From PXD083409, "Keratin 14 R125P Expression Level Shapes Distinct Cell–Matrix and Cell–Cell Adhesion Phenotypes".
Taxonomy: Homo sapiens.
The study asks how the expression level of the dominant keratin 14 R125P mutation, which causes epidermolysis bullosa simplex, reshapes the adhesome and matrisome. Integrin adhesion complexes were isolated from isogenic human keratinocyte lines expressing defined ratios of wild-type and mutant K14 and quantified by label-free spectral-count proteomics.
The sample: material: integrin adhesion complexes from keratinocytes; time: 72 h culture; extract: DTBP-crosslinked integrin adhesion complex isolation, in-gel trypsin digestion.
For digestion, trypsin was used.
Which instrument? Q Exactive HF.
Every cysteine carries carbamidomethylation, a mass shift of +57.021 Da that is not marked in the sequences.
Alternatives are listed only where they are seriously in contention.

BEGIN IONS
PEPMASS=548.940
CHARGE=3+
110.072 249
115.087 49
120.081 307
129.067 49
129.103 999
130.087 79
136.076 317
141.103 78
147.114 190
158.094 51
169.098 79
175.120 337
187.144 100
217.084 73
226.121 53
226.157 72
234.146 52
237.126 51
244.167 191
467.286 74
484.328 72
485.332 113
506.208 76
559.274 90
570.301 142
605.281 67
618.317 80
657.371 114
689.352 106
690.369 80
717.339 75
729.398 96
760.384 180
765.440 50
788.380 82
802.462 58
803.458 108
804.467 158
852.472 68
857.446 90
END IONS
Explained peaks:
129.103 → y1-H2O
130.087 → y1-NH3
147.114 → y1
570.301 → b5
618.317 → y6
689.352 → y7
717.339 → b6
760.384 → y8
788.380 → b7
857.446 → y9
Match: DRLQGM(+15.99)APAAGADLDK
ID confidence: fairly confident
Molecular formula: C67H113N21O25S
Calculated mass: 1643.7937 Da
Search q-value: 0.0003
Measured neutral mass: 1643.798 Da
Residues whose order the peaks leave open: D1-G5, G11-D15